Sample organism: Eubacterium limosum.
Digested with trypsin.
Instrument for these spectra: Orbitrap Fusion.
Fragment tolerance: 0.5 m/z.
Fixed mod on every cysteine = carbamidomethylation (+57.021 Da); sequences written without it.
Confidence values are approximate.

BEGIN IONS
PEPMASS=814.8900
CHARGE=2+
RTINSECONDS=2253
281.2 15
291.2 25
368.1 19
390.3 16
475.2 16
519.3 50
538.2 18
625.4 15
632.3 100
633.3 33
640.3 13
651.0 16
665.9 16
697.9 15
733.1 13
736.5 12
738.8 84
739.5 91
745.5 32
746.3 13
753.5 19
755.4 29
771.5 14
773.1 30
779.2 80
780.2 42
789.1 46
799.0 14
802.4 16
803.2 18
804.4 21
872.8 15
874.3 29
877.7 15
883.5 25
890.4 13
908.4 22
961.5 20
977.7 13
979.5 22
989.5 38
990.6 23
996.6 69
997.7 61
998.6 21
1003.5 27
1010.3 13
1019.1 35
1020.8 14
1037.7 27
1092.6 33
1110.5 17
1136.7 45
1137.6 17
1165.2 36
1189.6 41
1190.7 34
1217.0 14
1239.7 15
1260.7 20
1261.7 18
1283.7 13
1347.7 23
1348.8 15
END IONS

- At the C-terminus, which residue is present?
  Lysine [K].

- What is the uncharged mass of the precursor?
  By the relation M = (m/z − 1.00728) × 2, M is 1627.765 Da.

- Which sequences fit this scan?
  ESEFFDELLEVSGK
ID confidence: very high

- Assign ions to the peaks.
  291.2 [y(3)], 390.3 [y(4)], 475.2 [b(4)-H2O], 519.3 [y(5)], 632.3 [y(6)], 633.3 [y(6) iso1], 640.3 [b(5)], 745.5 [y(7)], 746.3 [y(7) iso1], 755.4 [b(6)], 979.5 [b(8)-H2O], 989.5 [y(9)], 990.6 [y(9) iso1], 1110.5 [b(9)], 1136.7 [y(10)], 1137.6 [y(10) iso1], 1283.7 [y(11)]

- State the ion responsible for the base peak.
  Ion: y(6). m/z: 632.3. Corresponds to the last 6 residues (LEVSGK), charge 1+.

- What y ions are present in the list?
  y3, y4, y5, y6, y7, y9, y10 and y11.